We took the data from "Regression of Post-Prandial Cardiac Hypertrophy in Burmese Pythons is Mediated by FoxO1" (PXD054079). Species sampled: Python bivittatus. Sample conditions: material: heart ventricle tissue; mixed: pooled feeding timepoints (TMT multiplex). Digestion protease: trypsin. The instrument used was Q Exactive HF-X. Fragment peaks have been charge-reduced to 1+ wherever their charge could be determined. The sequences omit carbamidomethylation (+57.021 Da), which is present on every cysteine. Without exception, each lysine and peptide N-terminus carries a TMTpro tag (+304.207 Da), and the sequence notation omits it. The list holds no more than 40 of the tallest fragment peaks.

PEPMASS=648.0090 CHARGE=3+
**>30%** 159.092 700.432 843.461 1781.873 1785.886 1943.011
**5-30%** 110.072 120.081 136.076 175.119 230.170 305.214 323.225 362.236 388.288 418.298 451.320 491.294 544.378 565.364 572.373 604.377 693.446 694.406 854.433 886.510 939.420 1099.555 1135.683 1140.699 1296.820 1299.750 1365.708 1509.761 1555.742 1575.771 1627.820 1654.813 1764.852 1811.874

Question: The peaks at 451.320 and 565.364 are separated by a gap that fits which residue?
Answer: The gap is 114.044, which matches asparagine (N), residue mass 114.043.

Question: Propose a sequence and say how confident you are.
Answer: GPIQWMACENK
Reliability: 99%
Could also be: none close

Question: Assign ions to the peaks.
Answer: 159.092 -> imm(W), 305.214 -> cleaved tag, 362.236 -> b1, 451.320 -> y1, 544.378 -> a3, 565.364 -> y2, 572.373 -> b3, 694.406 -> y3, 700.432 -> b4, 854.433 -> y4, 886.510 -> b5

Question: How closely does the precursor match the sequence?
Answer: With a calculated m/z of 648.0105, the error comes to -2.4 ppm.

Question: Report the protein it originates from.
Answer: Voltage-dependent calcium channel subunit alpha-2/delta-1 (CACNA2D1, A0A9F2WE81), residues 316 to 326.

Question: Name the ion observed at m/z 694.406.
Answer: Identity of m/z 694.406: y3 - the last 3 residues (ENK), charge 1+.

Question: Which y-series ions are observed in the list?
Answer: y1, y2, y3 and y4.